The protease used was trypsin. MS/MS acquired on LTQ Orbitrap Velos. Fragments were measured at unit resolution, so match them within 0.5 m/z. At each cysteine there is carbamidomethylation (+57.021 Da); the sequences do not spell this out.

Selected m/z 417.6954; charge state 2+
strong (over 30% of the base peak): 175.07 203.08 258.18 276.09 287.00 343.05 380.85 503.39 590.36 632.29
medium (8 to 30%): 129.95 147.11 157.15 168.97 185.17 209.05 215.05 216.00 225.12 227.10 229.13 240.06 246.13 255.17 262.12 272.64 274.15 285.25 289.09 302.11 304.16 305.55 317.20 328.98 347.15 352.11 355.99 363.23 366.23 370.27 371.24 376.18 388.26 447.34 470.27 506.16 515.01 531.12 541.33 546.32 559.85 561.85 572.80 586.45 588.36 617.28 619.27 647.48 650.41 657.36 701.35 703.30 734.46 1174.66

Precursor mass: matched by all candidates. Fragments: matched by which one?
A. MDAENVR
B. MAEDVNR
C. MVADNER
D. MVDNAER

B
Per candidate, the matched b and y ions number 7 for A, 10 for B, 6 for C and 5 for D.

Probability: 99%
Interpreted peaks: y1-H2O+ at 157.15; y1+ or a2+ at 175.07; b2+ at 203.08; y2+ at 289.09; a3+ at 304.16; y3-H2O+ at 370.27; y3-NH3+ at 371.24; y3+ at 388.26; y4+ at 503.39; b5+ at 546.32; y5+ at 632.29; y6+ at 703.30